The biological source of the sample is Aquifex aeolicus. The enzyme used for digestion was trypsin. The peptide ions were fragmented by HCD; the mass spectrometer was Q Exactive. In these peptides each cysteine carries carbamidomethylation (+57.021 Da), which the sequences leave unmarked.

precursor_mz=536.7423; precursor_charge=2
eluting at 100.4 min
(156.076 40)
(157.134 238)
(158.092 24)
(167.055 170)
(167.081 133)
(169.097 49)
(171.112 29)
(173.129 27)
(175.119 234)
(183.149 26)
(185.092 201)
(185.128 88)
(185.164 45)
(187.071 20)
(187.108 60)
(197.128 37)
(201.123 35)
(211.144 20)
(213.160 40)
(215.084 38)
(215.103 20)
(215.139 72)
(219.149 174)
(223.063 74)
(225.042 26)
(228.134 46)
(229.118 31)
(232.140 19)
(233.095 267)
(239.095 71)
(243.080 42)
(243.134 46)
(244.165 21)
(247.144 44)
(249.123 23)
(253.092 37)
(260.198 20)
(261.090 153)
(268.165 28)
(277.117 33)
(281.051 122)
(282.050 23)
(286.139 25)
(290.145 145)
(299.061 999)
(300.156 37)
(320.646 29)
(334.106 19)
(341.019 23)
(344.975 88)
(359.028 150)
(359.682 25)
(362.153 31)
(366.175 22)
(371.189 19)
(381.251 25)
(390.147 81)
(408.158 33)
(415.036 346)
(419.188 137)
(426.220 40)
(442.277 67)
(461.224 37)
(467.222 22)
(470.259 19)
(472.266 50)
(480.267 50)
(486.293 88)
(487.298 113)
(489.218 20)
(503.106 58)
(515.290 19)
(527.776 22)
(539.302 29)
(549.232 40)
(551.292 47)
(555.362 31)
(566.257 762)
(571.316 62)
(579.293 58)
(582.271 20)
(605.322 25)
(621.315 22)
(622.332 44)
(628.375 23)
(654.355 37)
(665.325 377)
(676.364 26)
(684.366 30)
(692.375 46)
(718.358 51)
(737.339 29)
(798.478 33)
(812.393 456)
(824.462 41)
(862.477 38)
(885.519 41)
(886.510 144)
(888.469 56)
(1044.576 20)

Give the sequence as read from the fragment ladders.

The precursor at m/z 536.7423 with charge 2+ has a neutral mass of 1071.470 Da.

The y series goes from the C-terminus, and its starting value is water plus a proton (19.018):
y1 175.119: +156.101 = R
y2 290.145: +115.026 = D
y3 419.188: +129.043 = E
y4 566.257: +147.069 = F
y5 665.325: +99.068 = V
y6 812.393: +147.068 = F
Last y ion to MH+: 260.08 = maybe E + M; order not shown

b series, N-terminal end first, starting from the mass of a proton (1.007):
b2 261.090: +260.083 = maybe E + M; order not shown
b3 408.158: +147.068 = F

These singly charged ions give only part of the sequence: [260.083 Da]FVFEDR.

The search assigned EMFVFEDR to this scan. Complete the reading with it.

- EM: calculated 260.083, observed 260.083
Its calculated mass is 1071.470 Da, and the precursor gives 1071.470.

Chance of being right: 0.99
Fragment matches:
175.119: y1
290.145: y2
419.188: y3
566.257: y4
665.325: y5
812.393: y6
261.090: b2
408.158: b3
158.092: y1-NH3
549.232: y4-NH3
243.080: b2-H2O
390.147: b3-H2O
489.218: b4-H2O
233.095: a2